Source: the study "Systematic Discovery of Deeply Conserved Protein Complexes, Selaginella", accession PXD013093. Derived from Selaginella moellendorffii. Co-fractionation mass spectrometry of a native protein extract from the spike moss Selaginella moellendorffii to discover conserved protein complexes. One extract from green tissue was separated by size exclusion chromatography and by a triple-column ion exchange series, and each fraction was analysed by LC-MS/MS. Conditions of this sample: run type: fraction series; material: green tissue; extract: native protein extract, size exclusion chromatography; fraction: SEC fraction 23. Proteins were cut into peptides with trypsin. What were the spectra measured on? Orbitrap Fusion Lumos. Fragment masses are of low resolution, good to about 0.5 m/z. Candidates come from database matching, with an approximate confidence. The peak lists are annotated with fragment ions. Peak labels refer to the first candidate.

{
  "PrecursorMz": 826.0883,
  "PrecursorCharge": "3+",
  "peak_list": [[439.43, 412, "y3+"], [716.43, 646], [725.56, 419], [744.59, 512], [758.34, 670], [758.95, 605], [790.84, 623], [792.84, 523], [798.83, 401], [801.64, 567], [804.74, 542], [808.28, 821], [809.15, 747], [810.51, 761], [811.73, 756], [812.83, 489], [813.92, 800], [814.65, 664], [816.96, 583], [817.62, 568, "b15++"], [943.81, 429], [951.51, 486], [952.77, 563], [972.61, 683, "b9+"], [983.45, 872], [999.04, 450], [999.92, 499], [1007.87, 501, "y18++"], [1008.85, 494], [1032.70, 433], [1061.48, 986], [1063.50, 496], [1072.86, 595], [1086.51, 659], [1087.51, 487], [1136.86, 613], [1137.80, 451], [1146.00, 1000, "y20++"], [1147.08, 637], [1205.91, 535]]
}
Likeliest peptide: SVFELDPAIVTVFNTVM(ox)SAYTR
P(correct): 90%
Precursor mass error: +3.0 ppm
Intensity explained: 13%
Stretches of unproven order: S1-V2, F3-E4, L5-I9, V10-T15, V16-A19, Y20-R22